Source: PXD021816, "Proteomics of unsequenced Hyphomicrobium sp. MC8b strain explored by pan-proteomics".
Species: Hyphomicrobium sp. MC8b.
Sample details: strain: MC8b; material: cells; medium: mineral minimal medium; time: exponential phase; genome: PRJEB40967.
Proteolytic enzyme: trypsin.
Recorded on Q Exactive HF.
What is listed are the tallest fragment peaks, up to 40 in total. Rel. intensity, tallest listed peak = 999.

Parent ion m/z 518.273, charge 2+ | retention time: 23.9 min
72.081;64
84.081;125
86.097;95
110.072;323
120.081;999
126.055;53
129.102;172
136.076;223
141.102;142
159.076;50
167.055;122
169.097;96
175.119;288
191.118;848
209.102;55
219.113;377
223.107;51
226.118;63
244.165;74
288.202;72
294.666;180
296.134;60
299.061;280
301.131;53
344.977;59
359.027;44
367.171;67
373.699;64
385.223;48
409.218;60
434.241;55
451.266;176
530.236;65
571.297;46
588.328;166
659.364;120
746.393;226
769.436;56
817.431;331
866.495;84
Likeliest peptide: AFASAHYLR
Probability: 99%
Bond coverage: 7 of 8
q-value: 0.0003
Source protein: LysR family transcriptional regulator (HYPDE_40218, N0BBR4)
Annotation:
120.08  immonium F
191.12  a2
219.11  b2
817.43  y7
110.07  immonium H
175.12  y1
746.39  y6
136.08  immonium Y
294.67  y4²⁺
451.27  y3
588.33  y4
659.36  y5
86.10  immonium L/I
288.20  y2
367.17  ASAH internal
373.70  y6²⁺
409.22  y7²⁺
296.13  SAH internal
434.24  y3-NH3
209.10  AH internal
301.13  HY internal
159.08  AS internal
571.30  y4-NH3